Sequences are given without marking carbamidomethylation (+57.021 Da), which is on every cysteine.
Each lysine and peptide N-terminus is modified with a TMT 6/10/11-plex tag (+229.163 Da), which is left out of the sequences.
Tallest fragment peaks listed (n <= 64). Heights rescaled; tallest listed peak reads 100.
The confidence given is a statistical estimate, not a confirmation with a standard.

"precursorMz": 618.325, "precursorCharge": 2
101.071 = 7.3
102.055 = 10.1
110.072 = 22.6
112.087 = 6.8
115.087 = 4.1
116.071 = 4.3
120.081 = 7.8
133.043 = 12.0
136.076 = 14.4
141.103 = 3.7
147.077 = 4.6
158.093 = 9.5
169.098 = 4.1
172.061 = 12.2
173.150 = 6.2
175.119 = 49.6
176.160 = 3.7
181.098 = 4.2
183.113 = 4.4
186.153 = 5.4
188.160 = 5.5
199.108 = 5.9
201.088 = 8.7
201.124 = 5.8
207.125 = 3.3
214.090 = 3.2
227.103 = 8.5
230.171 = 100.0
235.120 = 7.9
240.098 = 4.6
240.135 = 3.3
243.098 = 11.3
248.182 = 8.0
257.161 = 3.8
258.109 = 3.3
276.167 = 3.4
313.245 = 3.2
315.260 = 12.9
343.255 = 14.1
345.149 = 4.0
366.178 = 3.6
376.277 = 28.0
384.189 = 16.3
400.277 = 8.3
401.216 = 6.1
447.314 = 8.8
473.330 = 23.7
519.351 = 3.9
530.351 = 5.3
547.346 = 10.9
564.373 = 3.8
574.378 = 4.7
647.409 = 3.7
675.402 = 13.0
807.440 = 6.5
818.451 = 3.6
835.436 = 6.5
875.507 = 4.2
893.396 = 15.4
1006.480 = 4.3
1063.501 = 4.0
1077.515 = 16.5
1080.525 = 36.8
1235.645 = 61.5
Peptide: IGFQCPER (very high, 99%)
Share of listed intensity explained: 53%
Bonds covered: 6 of 7
Species: Homo sapiens
Order taken from the database: P6-E7
Matched peaks: intact tag (230.171), precursor (1235.645), y_1 (175.119), y_3-NH3 (384.189), y_7 (893.396), b_1 (343.255), b_4 (675.402), a_1 (315.260), imm(C(cam)) (133.043), b_3 (547.346), imm(E) (102.055), y_1-NH3 (158.093), b_2 (400.277), imm(F) (120.081), imm(Q) (101.071), imm(R-NH3) (112.087), a_5 (807.440), b_5 (835.436), y_3 (401.216), a_3 (519.351), a_4 (647.409)

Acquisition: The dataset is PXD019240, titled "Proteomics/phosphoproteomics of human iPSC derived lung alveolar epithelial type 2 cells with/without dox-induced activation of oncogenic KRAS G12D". Organism: Homo sapiens. Protein digestion was performed with trypsin. Instrument used: Q Exactive HF-X. Fragment peaks have been charge-reduced to 1+ wherever their charge could be determined.